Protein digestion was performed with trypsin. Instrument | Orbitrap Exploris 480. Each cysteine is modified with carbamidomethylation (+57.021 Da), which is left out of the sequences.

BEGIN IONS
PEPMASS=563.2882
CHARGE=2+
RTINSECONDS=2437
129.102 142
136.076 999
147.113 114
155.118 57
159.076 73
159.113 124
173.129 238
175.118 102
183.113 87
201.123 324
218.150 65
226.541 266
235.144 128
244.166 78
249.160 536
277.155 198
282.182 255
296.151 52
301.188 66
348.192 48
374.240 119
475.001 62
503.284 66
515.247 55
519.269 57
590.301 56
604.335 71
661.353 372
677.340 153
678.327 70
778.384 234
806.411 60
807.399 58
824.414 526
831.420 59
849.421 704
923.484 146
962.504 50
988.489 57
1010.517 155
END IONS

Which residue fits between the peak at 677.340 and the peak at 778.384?
That is a gap of 101.044, so it matches threonine (T) (residue mass 101.048).

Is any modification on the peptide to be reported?
No, there is none to report.

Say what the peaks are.
175.118 y1 +R | 519.269 y4 +SAW | 590.301 y5 +A | 677.340 y6 +S | 778.384 y7 +T | 849.421 y8 +A | 962.504 y9 +L | 277.155 b2 +YL | 348.192 b3 +A | 831.420 y8-H2O | 249.160 a2 | 159.076 int SA | 136.076 Y immonium

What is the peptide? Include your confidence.
YLATSASAWR (prob. 99%)
Another precursor seems to contribute: LSVYGTENLK (2+, m/z 562.30): 147.113 y1 | 201.123 b2 | 374.240 y3 | 503.284 y4 | 661.353 y6 | 824.414 y7 | 923.484 y8 | 1010.517 y9